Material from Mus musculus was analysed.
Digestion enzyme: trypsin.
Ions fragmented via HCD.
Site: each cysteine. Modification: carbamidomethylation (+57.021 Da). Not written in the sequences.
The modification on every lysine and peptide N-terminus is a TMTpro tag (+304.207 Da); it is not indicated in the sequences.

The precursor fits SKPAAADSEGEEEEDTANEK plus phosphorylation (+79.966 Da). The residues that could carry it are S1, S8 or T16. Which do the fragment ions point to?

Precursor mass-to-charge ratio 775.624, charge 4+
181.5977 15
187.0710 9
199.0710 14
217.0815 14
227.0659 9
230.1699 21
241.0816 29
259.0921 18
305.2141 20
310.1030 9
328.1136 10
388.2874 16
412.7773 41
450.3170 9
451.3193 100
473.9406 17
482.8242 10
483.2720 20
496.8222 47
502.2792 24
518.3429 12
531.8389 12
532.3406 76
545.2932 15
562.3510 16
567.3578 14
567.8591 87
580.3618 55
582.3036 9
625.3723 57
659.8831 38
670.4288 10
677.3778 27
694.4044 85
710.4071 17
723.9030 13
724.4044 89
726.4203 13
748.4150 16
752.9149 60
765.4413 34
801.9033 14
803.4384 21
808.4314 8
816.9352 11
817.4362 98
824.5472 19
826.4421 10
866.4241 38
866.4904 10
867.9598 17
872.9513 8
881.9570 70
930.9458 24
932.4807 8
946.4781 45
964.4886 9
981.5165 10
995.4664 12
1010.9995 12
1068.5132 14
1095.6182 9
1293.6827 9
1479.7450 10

The modification is located at S8, i.e. SKPAAADS[Phospho]EGEEEEDTANEK. When tested against b5^2 at 532.3406, b6^2 at 567.8591 and b7^2 at 625.3723, the placement at S8 holds and the placement at S1 does not. S8, not T16, is consistent with b10^2 at 801.9033, b11^2 at 866.4241 and b12^2 at 930.9458.

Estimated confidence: 99%
Assignments: 187.07 internal AD, 199.07 internal DT-H2O, 217.08 internal DT, 241.08 internal EE-H2O, 259.09 internal EE, 305.21 tag ion, 412.78 b2^2, 451.32 y1, 496.82 b4^2, 532.34 b5^2, 562.35 y2-H2O, 567.86 b6^2, 580.36 y2, 625.37 b7^2, 659.88 b8-H3PO4^2, 677.38 y3-NH3, 694.40 y3, 724.40 b9-H3PO4^2, 748.42 y4-NH3, 752.91 b10-H3PO4^2, 765.44 y4, 801.90 b10^2, 817.44 b11-H3PO4^2, 824.55 b2, 866.42 b11^2, 866.49 y5, 881.96 b12-H3PO4^2, 930.95 b12^2, 946.48 b13-H3PO4^2, 964.49 y6-NH3, 981.52 y6, 995.47 b13^2, 1011.00 b14-H3PO4^2, 1068.51 b15-H3PO4^2